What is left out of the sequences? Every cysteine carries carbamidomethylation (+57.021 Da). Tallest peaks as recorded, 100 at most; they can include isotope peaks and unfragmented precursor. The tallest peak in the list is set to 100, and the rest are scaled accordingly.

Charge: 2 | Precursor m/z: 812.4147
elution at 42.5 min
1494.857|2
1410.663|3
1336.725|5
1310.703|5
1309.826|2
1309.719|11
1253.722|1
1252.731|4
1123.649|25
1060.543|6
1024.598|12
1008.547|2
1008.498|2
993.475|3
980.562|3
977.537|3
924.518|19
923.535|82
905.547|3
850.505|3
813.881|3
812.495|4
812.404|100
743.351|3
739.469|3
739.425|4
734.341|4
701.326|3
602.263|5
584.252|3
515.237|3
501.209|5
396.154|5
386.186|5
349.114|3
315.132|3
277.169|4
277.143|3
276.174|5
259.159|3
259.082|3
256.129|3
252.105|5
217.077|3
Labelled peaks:
y(9) 923.535
y(11) 1123.649
y(13) 1309.719
b(3) 315.132
int. SPA 256.129
Proposed peptides:
1. DAQGEVTPSPAPVLSR (probable, 90%)
Modifications: none | Monoisotopic mass: 1622.8264 Da | Observed mass: 1622.815 Da

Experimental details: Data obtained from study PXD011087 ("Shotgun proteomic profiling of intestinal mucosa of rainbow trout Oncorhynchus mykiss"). The specimen is from Oncorhynchus mykiss. Peptides were produced with trypsin as the protease. For these measurements the instrument was TripleTOF 5600.